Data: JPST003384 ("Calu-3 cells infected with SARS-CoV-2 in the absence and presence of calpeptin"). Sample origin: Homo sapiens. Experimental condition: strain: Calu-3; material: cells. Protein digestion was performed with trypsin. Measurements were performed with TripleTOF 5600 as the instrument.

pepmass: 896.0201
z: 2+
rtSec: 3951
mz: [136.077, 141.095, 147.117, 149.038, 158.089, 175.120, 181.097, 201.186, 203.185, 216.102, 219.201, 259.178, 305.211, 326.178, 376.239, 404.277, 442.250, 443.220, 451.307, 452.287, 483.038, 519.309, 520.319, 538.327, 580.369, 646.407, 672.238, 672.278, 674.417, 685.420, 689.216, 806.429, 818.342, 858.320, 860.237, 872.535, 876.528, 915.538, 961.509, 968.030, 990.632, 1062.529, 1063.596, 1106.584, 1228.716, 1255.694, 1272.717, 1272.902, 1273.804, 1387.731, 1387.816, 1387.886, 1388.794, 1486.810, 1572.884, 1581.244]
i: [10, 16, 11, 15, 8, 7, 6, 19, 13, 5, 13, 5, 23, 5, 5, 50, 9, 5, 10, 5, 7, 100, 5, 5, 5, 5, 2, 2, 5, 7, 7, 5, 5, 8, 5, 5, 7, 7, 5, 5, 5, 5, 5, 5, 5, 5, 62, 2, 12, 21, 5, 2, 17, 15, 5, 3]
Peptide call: (itraq8)-VDPLFTELLNGIR [probable]
Mods: an iTRAQ 8-plex tag on the N-terminus; Formula: C75[13C]7H135N20[15N]O23; Precursor mass error: +0.6 ppm; Matched intensity: 51%; Bonds covered: 5 of 12; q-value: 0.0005; Neutral mass: 1790.026 Da; Stretches of unproven order: P3-F5, T6-E7, L8-I12
Peaks accounted for: 519.31 -> b2; 1272.72 -> y11; 404.28 -> b1; 305.21 -> whole tag; 1387.73 -> y12; 1486.81 -> b11-NH3; 158.09 -> y1-NH3; 175.12 -> y1; 876.53 -> b5; 915.54 -> y8; 1106.58 -> b7; 1255.69 -> y11-NH3